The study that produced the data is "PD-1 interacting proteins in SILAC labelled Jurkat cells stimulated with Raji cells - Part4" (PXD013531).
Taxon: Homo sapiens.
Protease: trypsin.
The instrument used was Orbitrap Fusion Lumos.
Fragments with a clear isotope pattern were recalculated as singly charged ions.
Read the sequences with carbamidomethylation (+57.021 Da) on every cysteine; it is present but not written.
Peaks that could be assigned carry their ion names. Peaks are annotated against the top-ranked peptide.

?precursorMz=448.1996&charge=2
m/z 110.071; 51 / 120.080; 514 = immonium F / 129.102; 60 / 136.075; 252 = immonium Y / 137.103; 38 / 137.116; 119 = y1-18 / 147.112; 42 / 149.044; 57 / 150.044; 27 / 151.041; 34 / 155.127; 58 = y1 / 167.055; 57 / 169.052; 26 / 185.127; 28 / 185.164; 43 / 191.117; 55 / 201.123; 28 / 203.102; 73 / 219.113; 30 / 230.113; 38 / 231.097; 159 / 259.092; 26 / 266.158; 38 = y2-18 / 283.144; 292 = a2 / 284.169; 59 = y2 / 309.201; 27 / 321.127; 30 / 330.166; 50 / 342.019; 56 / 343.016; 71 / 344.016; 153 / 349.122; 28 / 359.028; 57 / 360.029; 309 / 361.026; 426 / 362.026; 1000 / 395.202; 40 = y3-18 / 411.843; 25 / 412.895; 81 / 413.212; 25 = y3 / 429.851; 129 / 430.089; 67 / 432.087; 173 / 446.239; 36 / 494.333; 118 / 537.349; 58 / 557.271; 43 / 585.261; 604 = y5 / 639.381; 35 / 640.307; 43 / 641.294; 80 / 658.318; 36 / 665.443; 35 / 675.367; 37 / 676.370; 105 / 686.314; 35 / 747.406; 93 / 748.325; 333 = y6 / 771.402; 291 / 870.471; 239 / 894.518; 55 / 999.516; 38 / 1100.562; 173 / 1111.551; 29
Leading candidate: FYGDEEK[Label:13C(6)15N(2)]
Est. probability: 0.99
Theoretical neutral mass: 894.3851 Da | Intensity explained: 31% | Cleavages seen: 5 of 6 | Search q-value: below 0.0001 | From protein: Calreticulin (CALR, P27797) | Protein's organism: Homo sapiens